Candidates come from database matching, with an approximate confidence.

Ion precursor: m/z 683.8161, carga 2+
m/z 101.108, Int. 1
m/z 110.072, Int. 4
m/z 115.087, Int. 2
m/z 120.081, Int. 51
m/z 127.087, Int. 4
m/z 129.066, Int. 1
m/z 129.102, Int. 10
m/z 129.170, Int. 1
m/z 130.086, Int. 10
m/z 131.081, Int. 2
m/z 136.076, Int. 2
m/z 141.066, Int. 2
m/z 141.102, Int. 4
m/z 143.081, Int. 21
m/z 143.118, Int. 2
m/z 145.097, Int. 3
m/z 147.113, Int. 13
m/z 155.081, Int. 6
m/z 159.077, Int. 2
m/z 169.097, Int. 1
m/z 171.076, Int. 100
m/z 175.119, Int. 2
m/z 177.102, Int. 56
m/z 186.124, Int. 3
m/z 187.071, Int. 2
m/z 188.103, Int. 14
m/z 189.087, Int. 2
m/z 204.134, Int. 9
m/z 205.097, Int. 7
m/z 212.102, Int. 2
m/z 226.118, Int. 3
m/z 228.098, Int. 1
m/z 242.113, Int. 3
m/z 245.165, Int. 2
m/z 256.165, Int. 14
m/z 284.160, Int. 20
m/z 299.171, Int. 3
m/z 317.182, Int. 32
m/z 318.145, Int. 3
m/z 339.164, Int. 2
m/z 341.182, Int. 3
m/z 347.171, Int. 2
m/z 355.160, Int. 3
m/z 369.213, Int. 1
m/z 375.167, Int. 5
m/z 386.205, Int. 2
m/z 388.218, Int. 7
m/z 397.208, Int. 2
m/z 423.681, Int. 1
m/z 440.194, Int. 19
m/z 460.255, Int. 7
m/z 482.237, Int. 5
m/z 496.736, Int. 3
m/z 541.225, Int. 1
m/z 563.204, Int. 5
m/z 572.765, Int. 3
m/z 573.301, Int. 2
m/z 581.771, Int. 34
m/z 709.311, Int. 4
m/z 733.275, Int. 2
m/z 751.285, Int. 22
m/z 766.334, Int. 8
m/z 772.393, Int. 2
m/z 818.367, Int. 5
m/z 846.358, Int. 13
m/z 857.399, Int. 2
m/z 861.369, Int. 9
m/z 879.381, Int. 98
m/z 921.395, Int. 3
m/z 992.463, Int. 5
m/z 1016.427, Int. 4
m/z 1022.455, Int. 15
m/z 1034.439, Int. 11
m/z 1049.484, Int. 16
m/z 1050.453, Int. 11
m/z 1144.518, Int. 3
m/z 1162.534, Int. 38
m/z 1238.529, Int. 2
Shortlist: {"KMDIM(ox)MAEPER": "30%", "KMDIMM(ox)AEPER": "25%"}
Explained peaks for the leading candidate:
175.119	y(1)+
879.381	y(7)+
440.194	y(7)++
992.463	y(8)+
496.736	y(8)++
1238.529	y(10)+
375.167	b(3)+
318.145	b(5)++
766.334	b(6)+
861.369	y(7)-H2O+
101.108	a(1)+
347.171	a(3)+

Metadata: Protein cleavage by trypsin. Acquisition instrument: Q Exactive.